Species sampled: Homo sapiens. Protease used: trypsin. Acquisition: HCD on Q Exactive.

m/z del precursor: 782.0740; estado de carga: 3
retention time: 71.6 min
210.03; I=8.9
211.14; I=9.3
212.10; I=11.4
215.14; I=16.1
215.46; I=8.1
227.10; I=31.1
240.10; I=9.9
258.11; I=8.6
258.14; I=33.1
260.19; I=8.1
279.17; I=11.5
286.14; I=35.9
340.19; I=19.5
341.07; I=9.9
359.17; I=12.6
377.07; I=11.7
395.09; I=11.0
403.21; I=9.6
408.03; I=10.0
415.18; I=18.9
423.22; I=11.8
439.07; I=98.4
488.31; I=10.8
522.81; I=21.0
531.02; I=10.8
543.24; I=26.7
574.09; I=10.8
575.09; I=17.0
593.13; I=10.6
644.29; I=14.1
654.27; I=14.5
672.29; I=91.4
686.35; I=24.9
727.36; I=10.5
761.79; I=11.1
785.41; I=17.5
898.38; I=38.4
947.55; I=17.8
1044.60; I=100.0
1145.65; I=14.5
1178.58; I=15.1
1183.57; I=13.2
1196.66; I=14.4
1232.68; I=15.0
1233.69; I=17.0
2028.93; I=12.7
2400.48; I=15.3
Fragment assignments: 260.19 y2, 488.31 y4, 947.55 y8, 1044.60 y9, 522.81 y9^2, 1145.65 y10, 1232.68 y11, 286.14 b2, 415.18 b3, 543.24 b4, 672.29 b5, 898.38 b7, 654.27 b5-18, 258.14 a2, 644.29 a5, 212.10 internal PN, 215.14 internal LT, 227.10 internal EP, 240.10 internal EQ-18, 258.11 internal EQ, 340.19 internal PEL, 359.17 internal PNF, 686.35 internal PNFVVE, 1233.69 y11 M+1
Best hit: [Carbamidomethyl]-VEEQEPELTSTPNFVVEVIK
Match confidence: 0.75
Precursor neutral mass: 2343.200 Da